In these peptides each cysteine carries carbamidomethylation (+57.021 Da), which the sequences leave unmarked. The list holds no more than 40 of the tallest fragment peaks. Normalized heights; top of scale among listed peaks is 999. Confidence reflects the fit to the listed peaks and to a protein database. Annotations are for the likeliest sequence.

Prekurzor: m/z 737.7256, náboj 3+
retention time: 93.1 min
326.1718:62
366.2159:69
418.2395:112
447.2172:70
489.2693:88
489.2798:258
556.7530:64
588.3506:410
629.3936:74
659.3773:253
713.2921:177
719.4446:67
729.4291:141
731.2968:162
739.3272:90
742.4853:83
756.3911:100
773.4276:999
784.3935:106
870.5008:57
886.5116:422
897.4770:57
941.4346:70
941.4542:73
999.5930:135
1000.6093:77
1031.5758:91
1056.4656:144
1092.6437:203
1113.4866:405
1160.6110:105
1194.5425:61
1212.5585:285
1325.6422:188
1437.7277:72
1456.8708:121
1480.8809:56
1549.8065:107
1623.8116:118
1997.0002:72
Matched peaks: 418.2395: y4 | 489.2798: y5 | 588.3506: y6 | 659.3773: y7 | 773.4276: y8 | 886.5116: y9 | 999.5930: y10 | 1997.0002: y20 | 731.2968: b7 | 941.4346: b9 | 1056.4656: b10 | 1113.4866: b11 | 1212.5585: b12 | 1325.6422: b13 | 1623.8116: b16 | 756.3911: y8-NH3 | 713.2921: b7-H2O | 1194.5425: b12-H2O | 326.1718: internal PID
What it could be:
1. ITCTN[Ammonia-loss]GTPIDGVLINAVASVGR (70%)

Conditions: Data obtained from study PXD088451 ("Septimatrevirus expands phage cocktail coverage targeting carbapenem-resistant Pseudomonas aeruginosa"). Proteins extracted in SDT buffer at 95°C, FASP digestion with trypsin, peptides extracted with formic acid/acetonitrile into PEG-preloaded vials; nanoLC (RSLC, 2-column, 108 min) DDA on timsTOF HT. Proteolytic enzyme: trypsin. Data were collected on timsTOF HT.